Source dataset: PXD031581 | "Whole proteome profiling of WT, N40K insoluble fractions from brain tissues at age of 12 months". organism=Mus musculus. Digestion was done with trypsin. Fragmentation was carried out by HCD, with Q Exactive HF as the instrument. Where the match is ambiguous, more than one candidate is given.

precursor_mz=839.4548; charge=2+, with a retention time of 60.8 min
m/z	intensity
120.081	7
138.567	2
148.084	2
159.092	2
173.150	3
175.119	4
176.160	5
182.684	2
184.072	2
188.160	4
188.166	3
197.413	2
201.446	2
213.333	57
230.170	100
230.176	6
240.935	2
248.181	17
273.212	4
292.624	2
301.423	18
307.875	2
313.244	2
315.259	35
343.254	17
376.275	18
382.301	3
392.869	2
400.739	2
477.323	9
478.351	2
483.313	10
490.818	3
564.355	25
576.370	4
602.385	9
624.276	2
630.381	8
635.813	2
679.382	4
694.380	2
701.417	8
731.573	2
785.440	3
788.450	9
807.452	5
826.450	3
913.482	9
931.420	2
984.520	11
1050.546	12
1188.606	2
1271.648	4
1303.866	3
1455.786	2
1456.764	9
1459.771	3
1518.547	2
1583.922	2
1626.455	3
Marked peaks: 376.275 -> y1 +K[TMT6plex], 477.323 -> y2 +T, 564.355 -> y3 +S, 679.382 -> y4 +D, 826.450 -> y5 +F, 913.482 -> y6 +S, 984.520 -> y7 +A, 1188.606 -> y9 +GF, 343.254 -> b1 +[TMT6plex]-L, 694.380 -> b4 +M[Oxidation]GF, 1271.648 -> y10-64, 483.313 -> b3-64, 630.381 -> b4-64, 701.417 -> b5-64, 788.450 -> b6-64, 1050.546 -> b8-64, 315.259 -> a1, 807.452 -> p-64^2, 120.081 -> imm. F, 230.170 -> intact tag
Ranked matches:
1) [TMT6plex]-LM[Oxidation]GFASFDSTK[TMT6plex] - almost certain, 99%
PTMs: a TMT 6/10/11-plex tag on the N-terminus, oxidation on M2 and a TMT 6/10/11-plex tag on K11 | Chemical formula: C70[13C]8H122N14[15N]2O22S | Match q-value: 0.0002 | Protein match: U4/U6.U5 small nuclear ribonucleoprotein 27 kDa protein (Snrnp27, Q8K194) | Protein positions: 106-116 | Residues whose order the peaks leave open: G3-F4